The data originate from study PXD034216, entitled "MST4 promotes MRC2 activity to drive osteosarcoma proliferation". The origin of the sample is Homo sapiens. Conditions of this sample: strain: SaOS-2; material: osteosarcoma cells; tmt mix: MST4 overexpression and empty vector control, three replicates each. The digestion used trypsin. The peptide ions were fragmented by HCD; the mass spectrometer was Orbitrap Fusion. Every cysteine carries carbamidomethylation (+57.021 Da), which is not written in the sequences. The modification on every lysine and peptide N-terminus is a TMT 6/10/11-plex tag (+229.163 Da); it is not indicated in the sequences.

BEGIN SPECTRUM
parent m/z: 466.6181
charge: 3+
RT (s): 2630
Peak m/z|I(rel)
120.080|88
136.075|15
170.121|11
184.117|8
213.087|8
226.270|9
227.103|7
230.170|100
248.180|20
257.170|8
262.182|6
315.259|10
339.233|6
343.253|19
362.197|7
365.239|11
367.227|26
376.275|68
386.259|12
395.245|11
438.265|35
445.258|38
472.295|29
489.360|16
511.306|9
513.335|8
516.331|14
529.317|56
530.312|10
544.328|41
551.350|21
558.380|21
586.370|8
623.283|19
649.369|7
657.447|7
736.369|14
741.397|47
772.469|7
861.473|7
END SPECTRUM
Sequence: LEGPDVS[Dehydrated]LK
Probability correct: 90%
Mods: dehydration on S7
Error: -0.5 ppm
Backbone bonds with an ion: 8 of 8
Taxon: Homo sapiens
Ions assigned:
cleaved tag: 230.170
y1: 376.275
b3: 529.317
b5: 741.397
b2: 472.295
y3: 558.380
b1: 343.253
y2: 489.360
a1: 315.259
b3-18: 511.306
y4: 657.447
y5: 772.469